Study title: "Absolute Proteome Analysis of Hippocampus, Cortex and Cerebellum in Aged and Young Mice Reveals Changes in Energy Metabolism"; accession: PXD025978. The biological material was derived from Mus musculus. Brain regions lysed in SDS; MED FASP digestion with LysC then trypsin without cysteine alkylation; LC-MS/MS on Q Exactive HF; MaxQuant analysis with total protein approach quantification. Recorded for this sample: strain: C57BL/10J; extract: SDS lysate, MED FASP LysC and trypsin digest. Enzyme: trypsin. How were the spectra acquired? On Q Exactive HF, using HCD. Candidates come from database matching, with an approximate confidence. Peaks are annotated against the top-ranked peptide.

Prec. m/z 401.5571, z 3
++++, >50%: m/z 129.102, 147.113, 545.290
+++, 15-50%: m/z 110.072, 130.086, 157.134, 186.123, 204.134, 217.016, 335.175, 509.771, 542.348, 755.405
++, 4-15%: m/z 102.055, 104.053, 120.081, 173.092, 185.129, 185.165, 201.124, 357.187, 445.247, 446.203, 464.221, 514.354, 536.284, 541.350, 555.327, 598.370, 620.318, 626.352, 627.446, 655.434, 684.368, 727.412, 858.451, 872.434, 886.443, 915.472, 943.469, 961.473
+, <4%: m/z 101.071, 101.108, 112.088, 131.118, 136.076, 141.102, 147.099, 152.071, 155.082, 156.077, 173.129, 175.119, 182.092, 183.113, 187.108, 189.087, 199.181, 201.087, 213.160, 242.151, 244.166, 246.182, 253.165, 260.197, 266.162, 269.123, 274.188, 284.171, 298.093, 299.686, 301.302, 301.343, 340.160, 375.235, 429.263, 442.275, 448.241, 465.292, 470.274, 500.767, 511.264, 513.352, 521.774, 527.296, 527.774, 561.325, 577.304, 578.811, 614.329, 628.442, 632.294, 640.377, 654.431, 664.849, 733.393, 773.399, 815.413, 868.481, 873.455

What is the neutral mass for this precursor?
That works out to 1201.649 Da: (m/z − 1.00728) × 3.

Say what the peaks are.
147.113 = y1, 204.134 = y2, 335.175 = y3, 464.221 = y4, 733.393 = y7, 445.247 = y8++, 509.771 = y9++, 545.290 = y10++, 185.129 = b2, 470.274 = b4, 640.377 = b6, 868.481 = b8, 129.102 = y1-H2O, 130.086 = y1-NH3, 186.123 = y2-H2O, 187.108 = y2-NH3, 446.203 = y4-H2O, 500.767 = y9-H2O++, 536.284 = y10-H2O++, 157.134 = a2, 442.275 = a4, 173.092 = internal AE-CO, 201.087 = internal AE, 357.187 = internal AER, 101.108 = imm. K, 102.055 = imm. E, 104.053 = imm. M, 112.088 = imm. R-NH3

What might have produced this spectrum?
IAERLGVEMGK
How sure: 99%
Lower-ranked matches: none found

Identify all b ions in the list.
b2, b4, b6 and b8.

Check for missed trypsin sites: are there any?
Yes: after R4 (1 in all).

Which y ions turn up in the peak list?
y1, y2, y3, y4, y7, y8, y9 and y10.

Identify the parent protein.
Phosphoribosyl pyrophosphate synthase-associated protein 2 (Prpsap2, Q8R574), residues 38 to 48.